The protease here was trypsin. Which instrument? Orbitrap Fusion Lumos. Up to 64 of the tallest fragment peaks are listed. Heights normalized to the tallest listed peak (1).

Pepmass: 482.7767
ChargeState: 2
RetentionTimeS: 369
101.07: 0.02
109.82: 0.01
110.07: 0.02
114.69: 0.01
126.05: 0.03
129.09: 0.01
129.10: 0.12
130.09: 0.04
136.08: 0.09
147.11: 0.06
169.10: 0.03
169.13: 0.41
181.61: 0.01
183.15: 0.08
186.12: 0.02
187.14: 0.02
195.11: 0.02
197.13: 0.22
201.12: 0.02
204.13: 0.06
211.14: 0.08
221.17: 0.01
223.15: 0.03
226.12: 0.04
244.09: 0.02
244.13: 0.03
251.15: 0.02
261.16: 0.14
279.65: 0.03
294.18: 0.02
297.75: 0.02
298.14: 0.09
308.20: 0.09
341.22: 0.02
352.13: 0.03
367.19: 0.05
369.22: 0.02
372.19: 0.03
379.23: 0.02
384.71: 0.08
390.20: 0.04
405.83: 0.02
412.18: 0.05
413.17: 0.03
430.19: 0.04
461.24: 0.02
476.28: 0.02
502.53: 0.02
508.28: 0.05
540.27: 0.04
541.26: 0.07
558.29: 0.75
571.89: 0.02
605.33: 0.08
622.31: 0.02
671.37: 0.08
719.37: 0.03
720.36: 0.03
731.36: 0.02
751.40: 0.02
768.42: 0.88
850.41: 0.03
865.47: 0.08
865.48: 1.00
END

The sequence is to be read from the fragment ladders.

Neutral mass 963.539 Da (precursor m/z 482.7767, 2+).

y ions, from the C-terminus, starting at water plus a proton (19.018):
y1 147.11: +128.09 = K
y2 261.16: +114.05 = N
y3 390.20: +129.04 = E
y4 461.24: +71.04 = A
y5 558.29: +97.05 = P
y6 671.37: +113.08 = L/I
y7 768.42: +97.05 = P
y8 865.48: +97.06 = P
Mass difference, last y ion to MH+: 99.07 = V

b ladder, starting at 1.007 for a proton, read from the N-terminus:
b2 197.13: +196.12 = a gap (could be P + V, in either order)
b3 294.18: +97.05 = P

matched_peptide = VPPLPAENK; calculated_mass = 963.539 Da. Note that the steps do not separate L from I.

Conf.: high
Assignments:
- 129.10: y1-H2O
- 130.09: y1-NH3
- 147.11: y1
- 169.10: PA internal
- 169.13: a2
- 183.15: PL-CO internal
- 195.11: PP internal
- 197.13: b2
- 211.14: PL internal
- 244.09: EN internal
- 244.13: y2-NH3
- 261.16: y2
- 279.65: y5++
- 294.18: b3
- 298.14: PAE internal
- 308.20: PPL internal
- 372.19: y3-H2O
- 379.23: PLPA internal
- 384.71: y7++
- 390.20: y3
- 412.18: PAEN internal
- 461.24: y4
- 508.28: PLPAE internal
- 540.27: y5-H2O
- 541.26: y5-NH3
- 558.29: y5
- 605.33: PPLPAE internal
- 671.37: y6
- 751.40: y7-NH3
- 768.42: y7
- 865.48: y8